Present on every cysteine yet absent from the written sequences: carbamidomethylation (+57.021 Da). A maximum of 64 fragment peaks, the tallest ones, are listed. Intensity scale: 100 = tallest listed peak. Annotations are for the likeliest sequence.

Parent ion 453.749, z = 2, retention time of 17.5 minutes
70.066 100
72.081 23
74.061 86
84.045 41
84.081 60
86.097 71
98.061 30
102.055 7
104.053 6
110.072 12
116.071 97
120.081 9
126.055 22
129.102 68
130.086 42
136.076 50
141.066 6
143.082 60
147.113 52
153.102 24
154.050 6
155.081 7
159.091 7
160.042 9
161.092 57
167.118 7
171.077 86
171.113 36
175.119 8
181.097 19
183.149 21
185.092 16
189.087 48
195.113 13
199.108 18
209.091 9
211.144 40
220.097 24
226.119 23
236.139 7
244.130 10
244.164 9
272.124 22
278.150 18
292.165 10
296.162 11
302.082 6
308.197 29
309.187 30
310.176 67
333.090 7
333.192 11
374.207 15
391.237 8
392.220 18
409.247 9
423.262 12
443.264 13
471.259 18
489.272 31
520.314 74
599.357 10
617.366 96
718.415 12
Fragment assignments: 147.113: y1; 310.176: y2; 423.262: y3; 520.314: y4; 617.366: y5; 309.187: y5 2+; 718.415: y6; 189.087: b2; 129.102: y1-H2O; 130.086: y1-NH3; 292.165: y2-H2O; 171.077: b2-H2O; 272.124: b3-H2O; 161.092: a2; 167.118: int PP-CO; 171.113: int TP-CO; 181.097: int TP-H2O; 183.149: int PL-CO; 195.113: int PP; 199.108: int TP; 211.144: int PL; 278.150: int TPP-H2O; 296.162: int TPP; 308.197: int PPL; 374.207: int PLY; 409.247: int TPPL; 471.259: int PPLY; 70.066: Imm-P; 74.061: Imm-T; 84.081: Imm-K-NH3; 86.097: Imm-L/I; 136.076: Imm-Y
Suggested sequence: STTPPLYK
Confidence: 0.99
Elemental formula: C42H67N9O13
Monoisotopic mass: 905.4858 Da
Backbone bonds with an ion: 6 of 7
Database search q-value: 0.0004
From protein: Rhoptry neck protein 3 (PF3D7_1252100, Q8I4R5)
Location: 1589-1596
Stretches of unproven order: S1-T2

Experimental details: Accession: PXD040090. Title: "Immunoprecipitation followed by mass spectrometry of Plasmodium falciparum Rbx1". Species sampled: Plasmodium falciparum 3D7. Sample details: genotype: episomal PfRbx1-myc expression; treatment: Myc-Trap immunoprecipitation; extract: anti-Myc immunoprecipitate eluate. The proteins had been digested by trypsin. Acquisition details: instrument Q Exactive HF, fragmentation HCD.